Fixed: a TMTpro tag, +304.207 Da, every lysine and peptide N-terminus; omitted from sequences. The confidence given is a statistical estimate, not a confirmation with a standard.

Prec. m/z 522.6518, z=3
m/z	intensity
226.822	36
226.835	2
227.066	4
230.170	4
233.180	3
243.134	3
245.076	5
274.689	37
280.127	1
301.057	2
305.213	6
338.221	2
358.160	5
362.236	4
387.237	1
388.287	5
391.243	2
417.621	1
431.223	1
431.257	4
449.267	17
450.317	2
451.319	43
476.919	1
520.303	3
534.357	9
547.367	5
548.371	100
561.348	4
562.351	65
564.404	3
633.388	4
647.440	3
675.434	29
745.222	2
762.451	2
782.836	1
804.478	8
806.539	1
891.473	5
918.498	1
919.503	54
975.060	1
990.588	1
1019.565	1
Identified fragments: 451.319: y1, 548.371: y2, 274.689: y2^2+, 647.440: y3, 362.236: b1, 449.267: b2, 562.351: b3, 675.434: b4, 804.478: b5, 919.503: b6, 431.257: b2-18, 534.357: a3, 227.066: internal ED-18, 243.134: internal LE, 245.076: internal ED, 358.160: internal LED, 305.213: cleaved tag
Ranked matches: {"GSLLEDVPK": "high, 99%"}
Precursor mass error: +0.9 ppm
Backbone bonds with an ion: 8 of 8
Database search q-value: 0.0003
From protein: Two-component response regulator (Bd2139, Q6ML78)
Position in protein: 108-116
Taxon: Bdellovibrio bacteriovorus
Residues whose order the peaks leave open: none

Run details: The sample analysed here came from Bdellovibrio bacteriovorus HD100. Sample details: strain: HD100 and K-12 MG1655; material: cell pellet; genotype: wild type; medium: Ca/HEPES buffer. Digestion of the proteins employed trypsin. Instrument of acquisition: Orbitrap Fusion Lumos.